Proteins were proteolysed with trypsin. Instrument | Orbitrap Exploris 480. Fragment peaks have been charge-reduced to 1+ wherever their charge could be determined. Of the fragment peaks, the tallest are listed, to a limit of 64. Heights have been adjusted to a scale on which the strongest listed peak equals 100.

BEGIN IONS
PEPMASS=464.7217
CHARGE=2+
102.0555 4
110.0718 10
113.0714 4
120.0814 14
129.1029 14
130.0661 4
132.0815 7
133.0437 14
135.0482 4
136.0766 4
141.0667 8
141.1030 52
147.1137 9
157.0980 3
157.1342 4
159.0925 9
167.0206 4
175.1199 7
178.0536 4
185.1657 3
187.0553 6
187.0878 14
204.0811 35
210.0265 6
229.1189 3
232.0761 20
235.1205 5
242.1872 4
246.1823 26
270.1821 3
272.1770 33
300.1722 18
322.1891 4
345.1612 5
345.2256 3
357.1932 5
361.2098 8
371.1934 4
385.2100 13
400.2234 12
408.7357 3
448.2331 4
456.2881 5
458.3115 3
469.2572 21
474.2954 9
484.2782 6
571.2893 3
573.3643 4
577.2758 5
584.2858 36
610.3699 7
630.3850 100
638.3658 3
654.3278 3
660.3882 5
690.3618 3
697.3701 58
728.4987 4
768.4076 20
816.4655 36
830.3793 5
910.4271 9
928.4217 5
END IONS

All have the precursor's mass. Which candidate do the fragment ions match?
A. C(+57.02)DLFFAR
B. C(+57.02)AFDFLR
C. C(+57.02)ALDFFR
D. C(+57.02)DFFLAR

C

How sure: very high
Peak labels:
m/z 697.3701: y5
m/z 584.2858: y4
m/z 204.0811: a2
m/z 469.2572: y3
m/z 768.4076: y6
m/z 232.0761: b2
m/z 120.0814: imm F
m/z 133.0437: a1
m/z 175.1199: y1
m/z 345.1612: b3
m/z 322.1891: y2